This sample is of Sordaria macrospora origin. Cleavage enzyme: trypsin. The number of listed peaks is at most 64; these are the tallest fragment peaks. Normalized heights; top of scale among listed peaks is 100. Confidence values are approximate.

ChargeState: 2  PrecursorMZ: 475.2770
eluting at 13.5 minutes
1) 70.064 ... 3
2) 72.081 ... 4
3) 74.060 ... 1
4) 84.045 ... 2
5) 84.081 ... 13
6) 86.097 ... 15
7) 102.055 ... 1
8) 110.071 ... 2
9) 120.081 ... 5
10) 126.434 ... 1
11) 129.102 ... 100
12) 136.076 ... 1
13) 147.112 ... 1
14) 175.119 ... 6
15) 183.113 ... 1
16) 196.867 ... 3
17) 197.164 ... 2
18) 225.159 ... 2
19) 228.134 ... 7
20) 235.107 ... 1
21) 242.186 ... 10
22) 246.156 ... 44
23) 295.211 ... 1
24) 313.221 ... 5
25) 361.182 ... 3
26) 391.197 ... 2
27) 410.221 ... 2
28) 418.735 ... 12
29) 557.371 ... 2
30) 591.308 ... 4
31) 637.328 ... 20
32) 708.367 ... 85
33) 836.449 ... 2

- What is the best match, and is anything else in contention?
    LKAYLDAR	99%

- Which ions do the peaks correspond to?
  K-NH3 immonium = 84.081 | L/I immonium = 86.097 | Y immonium = 136.076 | y1 = 175.119 | b2-NH3 = 225.159 | int AY = 235.107 | b2 = 242.186 | y2 = 246.156 | b3-H2O = 295.211 | b3 = 313.221 | y3 = 361.182 | y7-NH3²⁺ = 410.221 | y7²⁺ = 418.735 | y5 = 637.328 | y6 = 708.367 | y7 = 836.449

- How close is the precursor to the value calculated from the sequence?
  The theoretical m/z is 475.2769, which gives an error of +0.2 ppm.

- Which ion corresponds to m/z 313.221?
  m/z 313.221 is assigned as b3, that is, the first 3 residues (LKA), charge 1+.